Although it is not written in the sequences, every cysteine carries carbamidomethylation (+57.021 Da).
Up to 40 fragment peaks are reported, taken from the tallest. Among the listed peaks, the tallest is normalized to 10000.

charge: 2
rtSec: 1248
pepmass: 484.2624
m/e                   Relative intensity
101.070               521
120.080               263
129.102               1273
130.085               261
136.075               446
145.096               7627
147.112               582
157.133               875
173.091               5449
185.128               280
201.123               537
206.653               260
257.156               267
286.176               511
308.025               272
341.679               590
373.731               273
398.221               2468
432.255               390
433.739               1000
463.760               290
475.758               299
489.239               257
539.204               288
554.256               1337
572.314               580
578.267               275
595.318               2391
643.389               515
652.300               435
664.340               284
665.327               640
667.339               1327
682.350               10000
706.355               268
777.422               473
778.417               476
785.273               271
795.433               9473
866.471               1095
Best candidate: TALSYREK
Assignment confidence: very high, 99%
Mods: none; Calculated monoisotopic mass: 966.5134 Da; Error: -3.3 ppm; Bonds covered: 6 of 7; Residues the ladder does not order: R6-E7
Peak assignments: y1-H2O = 129.102, y1-NH3 = 130.085, imm Y = 136.075, a2 = 145.096, y1 = 147.112, int. AL-CO = 157.133, b2 = 173.091, int. AL = 185.128, int. LS = 201.123, b3 = 286.176, y5^2 = 341.679, y6^2 = 398.221, y3 = 432.255, y7^2 = 433.739, y4 = 595.318, y5-H2O = 664.340, y5-NH3 = 665.327, y5 = 682.350, y6-H2O = 777.422, y6 = 795.433, y7 = 866.471

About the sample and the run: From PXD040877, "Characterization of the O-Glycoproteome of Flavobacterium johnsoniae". Taxonomy: Flavobacterium johnsoniae UW101. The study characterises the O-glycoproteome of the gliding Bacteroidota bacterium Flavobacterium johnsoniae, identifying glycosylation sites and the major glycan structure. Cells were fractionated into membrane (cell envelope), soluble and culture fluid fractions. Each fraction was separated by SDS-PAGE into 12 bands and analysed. Experimental condition: strain: UW101; extract: SDS-PAGE gel bands, trypsin digest. The digestion used trypsin. The mass spectrometer used for acquisition was Orbitrap Fusion Lumos.